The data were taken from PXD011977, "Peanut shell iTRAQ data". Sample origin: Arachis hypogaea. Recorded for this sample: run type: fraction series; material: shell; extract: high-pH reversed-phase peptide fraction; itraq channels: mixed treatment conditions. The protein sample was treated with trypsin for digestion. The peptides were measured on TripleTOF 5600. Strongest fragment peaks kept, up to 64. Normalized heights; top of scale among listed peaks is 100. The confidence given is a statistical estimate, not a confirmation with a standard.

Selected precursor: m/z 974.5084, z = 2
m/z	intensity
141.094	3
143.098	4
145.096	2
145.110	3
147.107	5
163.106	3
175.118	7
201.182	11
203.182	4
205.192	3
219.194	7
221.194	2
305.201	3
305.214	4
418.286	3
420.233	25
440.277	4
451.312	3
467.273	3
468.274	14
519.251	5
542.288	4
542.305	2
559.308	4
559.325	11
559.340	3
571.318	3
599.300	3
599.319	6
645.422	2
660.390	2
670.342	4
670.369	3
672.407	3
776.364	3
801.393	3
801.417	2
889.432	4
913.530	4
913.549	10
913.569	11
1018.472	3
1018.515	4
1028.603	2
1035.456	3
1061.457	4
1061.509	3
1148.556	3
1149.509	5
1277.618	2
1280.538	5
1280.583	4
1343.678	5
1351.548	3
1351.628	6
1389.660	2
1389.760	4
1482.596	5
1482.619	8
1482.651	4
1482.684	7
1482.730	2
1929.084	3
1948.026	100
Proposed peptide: [iTRAQ8plex]-N[Deamidated]GQWEDLQIPSSIR, almost certain, 99%
Intensity explained: 19% | Cleavages seen: 7 of 13 | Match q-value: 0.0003 | Protein match: Diacylglycerol kinase (Ahy_A08g039720, A0A445BX33) | Precursor neutral mass: 1947.002 Da | Order not fixed by the main ion series: G2-Q3, W4-D6, P10-I13
Identified fragments:
175.118 → y_1
559.325 → y_5
672.407 → y_6
913.549 → y_8
1343.678 → y_11
420.233 → b_1
1035.456 → b_6
1148.556 → b_7
542.288 → y_5-17
305.214 → cleaved tag